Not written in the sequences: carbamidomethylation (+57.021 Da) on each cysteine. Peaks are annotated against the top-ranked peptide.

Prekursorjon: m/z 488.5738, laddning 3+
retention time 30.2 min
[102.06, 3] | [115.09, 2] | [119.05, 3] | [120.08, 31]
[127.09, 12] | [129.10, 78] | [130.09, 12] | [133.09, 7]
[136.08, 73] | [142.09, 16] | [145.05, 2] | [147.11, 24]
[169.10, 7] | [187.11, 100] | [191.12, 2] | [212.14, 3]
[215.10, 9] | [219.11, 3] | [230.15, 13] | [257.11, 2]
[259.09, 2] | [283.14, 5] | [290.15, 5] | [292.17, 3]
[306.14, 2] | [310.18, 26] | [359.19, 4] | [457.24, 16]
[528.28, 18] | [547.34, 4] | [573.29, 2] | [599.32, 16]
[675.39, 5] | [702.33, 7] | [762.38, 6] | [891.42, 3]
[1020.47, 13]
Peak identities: 187.11 a2, 129.10 y1-H2O, 136.08 immonium Y, 120.08 immonium F, 310.18 y2, 147.11 y1, 528.28 y4, 457.24 y3, 599.32 y5, 1020.47 y8, 230.15 TK internal, 130.09 y1-NH3, 215.10 b2, 702.33 b6, 762.38 y6, 290.15 AAF internal, 359.19 TKE internal, 891.42 y7, 219.11 AF internal, 292.17 y2-H2O, 212.14 TK-H2O internal, 102.06 immonium E, 191.12 AF-CO internal, 306.14 YAA internal, 573.29 b5, 259.09 EE internal
Candidate: DVTKEEYAAFYK
Estimated confidence: 0.99
Next best: -
Modifications: none
Formula: C68H98N14O22
Monoisotopic mass: 1462.6980 Da
Explained intensity: 88%
Bond coverage: 9 of 11
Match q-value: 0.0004
Species: Leishmania mexicana
Residues the ladder does not order: D1-V2, T3-K4

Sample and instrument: organism=Leishmania mexicana MHOM/GT/2001/U1103. The study defines the protein composition of the Leishmania mexicana promastigote flagellum. Promastigotes were deflagellated by calcium shock and mechanical shearing; isolated flagella and deflagellated cell bodies were each split into detergent-soluble and detergent-insoluble fractions, and the four fractions were compared by label-free spectral index quantitation (SINQ) to find proteins enriched in each. The sample: run type: fraction series; time: promastigote stage; material: deflagellated cell bodies; extract: detergent-soluble (1% octylglucoside supernatant); fraction: gel slice 3. Protease used: trypsin. The mass spectrometer was Q Exactive.